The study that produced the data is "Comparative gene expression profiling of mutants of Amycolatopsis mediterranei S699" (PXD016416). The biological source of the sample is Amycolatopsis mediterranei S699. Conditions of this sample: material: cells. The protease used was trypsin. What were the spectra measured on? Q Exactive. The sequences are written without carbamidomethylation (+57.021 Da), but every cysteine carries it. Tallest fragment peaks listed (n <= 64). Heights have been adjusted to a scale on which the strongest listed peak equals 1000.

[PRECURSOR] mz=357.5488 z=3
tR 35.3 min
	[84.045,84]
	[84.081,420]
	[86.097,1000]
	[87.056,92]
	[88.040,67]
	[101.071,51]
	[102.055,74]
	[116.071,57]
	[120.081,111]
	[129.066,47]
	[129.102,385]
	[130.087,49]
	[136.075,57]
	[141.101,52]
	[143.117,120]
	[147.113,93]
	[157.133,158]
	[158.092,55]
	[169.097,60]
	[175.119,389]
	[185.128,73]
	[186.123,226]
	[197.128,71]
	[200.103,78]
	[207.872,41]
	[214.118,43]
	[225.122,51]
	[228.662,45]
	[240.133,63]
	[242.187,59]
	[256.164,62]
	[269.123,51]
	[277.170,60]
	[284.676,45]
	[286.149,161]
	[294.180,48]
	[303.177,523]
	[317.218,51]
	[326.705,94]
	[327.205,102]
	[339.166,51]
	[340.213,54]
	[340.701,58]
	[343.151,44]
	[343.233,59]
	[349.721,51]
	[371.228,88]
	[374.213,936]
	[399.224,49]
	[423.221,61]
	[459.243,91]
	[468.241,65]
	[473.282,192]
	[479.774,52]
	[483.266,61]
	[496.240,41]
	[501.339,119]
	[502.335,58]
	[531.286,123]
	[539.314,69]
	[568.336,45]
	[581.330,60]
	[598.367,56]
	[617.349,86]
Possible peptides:
- LKELNVAQR [very high, 98%]
Modifications: none; Elemental formula: C46H83N15O14; Mass error: +0.2 ppm; Explained intensity: 61%; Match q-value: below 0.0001; Taxon: Amycolatopsis mediterranei; Precursor neutral mass: 1069.625 Da
Ion assignments: 175.119 y1 +R, 303.177 y2 +Q, 374.213 y3 +A, 473.282 y4 +V, 242.187 b2 +LK, 371.228 b3 +E, 158.092 y1-NH3, 286.149 y2-NH3, 581.330 b5-NH3, 340.213 b6-H2O(2+), 340.701 b6-NH3(2+), 343.233 a3, 186.123 internal-NV-CO, 200.103 internal-AQ, 214.118 internal-NV, 327.205 internal-LNV, 84.045 E-H2O immonium, 84.081 K-NH3 immonium, 86.097 L/I immonium, 87.056 N immonium, 101.071 Q immonium, 102.055 E immonium